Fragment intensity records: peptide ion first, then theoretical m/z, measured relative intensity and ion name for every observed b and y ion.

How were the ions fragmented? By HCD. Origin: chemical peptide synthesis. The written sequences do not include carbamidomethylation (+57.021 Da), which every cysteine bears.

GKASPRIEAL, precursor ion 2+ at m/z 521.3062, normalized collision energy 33
132.102 72 y1
186.124 233 b2
203.139 42 y2
257.161 72 b3
299.177 12 b6++
344.193 39 b4
420.240 25 b8++
455.759 22 b9++
492.795 32 y9++
698.420 297 y6
710.431 10 b7
785.452 399 y7
839.473 89 b8
856.489 999 y8
910.510 64 b9

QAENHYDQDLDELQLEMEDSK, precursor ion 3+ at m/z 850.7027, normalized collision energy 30
147.113 99 y1
200.103 38 b2
234.145 224 y2
349.172 164 y3
478.214 138 y4
551.215 92 b9++
607.757 34 b10++
609.255 253 y5
665.271 148 b11++
729.792 139 b12++
738.297 341 y6
743.311 30 b6
851.382 999 y7
858.338 46 b7
979.440 274 y8
1092.524 143 y9
1101.423 106 b9
1221.567 86 y10
1336.594 101 y11
1458.577 32 b12

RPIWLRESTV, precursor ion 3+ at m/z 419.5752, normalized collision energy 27
118.086 340 y1
219.134 63 y2
254.161 126 b2
277.166 18 b4++
367.245 154 b3
411.758 69 b6++
476.280 87 b7++
519.796 274 b8++
553.325 109 b4
570.320 999 b9++
591.310 82 y5
666.409 16 b5
704.394 87 y6
890.473 14 y7

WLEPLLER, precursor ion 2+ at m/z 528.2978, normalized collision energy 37
175.119 326 y1
300.171 138 b2
304.162 52 y2
314.195 55 y5++
417.246 87 y3
429.213 53 b3
530.330 92 y4
627.382 999 y5
756.425 487 y6
869.509 379 y7

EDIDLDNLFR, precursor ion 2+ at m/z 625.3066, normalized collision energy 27
175.119 124 y1
245.077 447 b2
322.187 235 y2
358.161 69 b3
389.216 15 y6++
435.271 96 y3
446.730 14 y7++
473.188 117 b4
503.272 66 y8++
549.314 298 y4
586.272 28 b5
664.341 863 y5
701.299 7 b6
777.425 513 y6
815.342 6 b7
892.452 999 y7
928.426 9 b8
1005.536 222 y8
1120.563 40 y9

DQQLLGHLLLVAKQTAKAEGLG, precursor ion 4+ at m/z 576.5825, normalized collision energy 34
189.123 361 y2
244.093 999 b2
372.151 377 b3
429.254 99 y13+++
437.735 78 y9++
485.235 102 b4
501.783 116 y10++
537.301 99 y11++
550.330 113 y16+++
569.337 327 y17+++
574.320 129 y6
586.835 195 y12++
607.031 412 y18+++
643.377 316 y13++
644.726 545 y19+++
687.412 172 y20+++
699.919 216 y14++
743.430 97 b21+++
746.404 299 y8
756.461 156 y15++
824.991 73 y16++
853.502 259 y17++
874.463 207 y9
910.044 143 y18++

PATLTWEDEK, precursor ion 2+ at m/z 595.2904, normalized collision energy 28
147.113 171 y1
169.097 771 b2
270.145 477 b3
276.155 382 y2
383.229 142 b4
391.182 145 y3
484.277 118 b5
511.245 22 y8++
520.225 129 y4
670.356 37 b6
706.304 304 y5
799.398 29 b7
807.352 696 y6
914.425 176 b8
920.436 353 y7
1021.484 999 y8
1043.468 28 b9
1092.521 452 y9

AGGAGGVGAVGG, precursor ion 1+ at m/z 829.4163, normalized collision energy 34
129.066 64 b2
133.061 11 y2
186.087 373 b3
232.129 281 y3
257.124 375 b4
303.166 40 y4
314.146 451 b5
360.188 87 y5
371.167 999 b6
459.256 98 y6
470.236 816 b7
516.278 60 y7
527.257 615 b8
573.299 46 y8
598.294 952 b9
697.363 217 b10
701.358 16 y10
754.384 42 b11